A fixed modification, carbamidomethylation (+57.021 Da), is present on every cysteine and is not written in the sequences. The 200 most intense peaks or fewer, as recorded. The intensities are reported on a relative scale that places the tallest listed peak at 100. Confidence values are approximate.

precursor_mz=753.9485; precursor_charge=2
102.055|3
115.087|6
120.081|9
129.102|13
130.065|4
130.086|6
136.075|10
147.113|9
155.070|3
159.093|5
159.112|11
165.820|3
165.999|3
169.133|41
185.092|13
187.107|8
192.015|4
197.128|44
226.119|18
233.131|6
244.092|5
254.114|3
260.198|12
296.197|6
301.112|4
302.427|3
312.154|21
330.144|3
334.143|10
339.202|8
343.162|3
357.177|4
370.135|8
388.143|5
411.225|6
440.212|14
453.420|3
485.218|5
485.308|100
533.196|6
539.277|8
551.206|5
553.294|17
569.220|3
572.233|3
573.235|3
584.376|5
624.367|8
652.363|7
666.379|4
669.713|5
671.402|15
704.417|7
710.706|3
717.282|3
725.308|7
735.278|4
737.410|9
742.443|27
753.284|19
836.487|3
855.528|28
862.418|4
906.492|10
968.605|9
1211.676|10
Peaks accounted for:
485.31  y4
197.13  b2
169.13  a2
855.53  y8
742.44  y7
312.15  PVD internal
226.12  PQ internal
553.29  PVDQL internal
671.40  y6
440.21  PVDQ internal
129.10  y1-H2O
260.20  y2
159.11  SV-CO internal
906.49  b9-NH3
1211.68  y11
147.11  y1
968.61  y9
339.20  PQL internal
187.11  SV internal
624.37  a6
539.28  b5
704.42  y13²⁺
652.36  b6
296.20  b3
411.23  b4
130.09  y1-NH3
584.38  y5
244.09  DQ internal
357.18  DQL internal
666.38  PVDQLL internal
836.49  b8
343.16  VDQ internal
Putative peptide: VPVDQLLASVPQLK (confident, 99%)
Modified residues: none | Elemental formula: C69H119N17O20 | Error: +0.5 ppm | Matched intensity: 72% | Backbone bonds with an ion: 12 of 13 | Observed mass: 1505.882 Da

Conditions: Enzyme used for proteolysis: trypsin. The instrument was Orbitrap Fusion. Where isotope peaks gave a fragment's charge, it was converted to its singly charged m/z.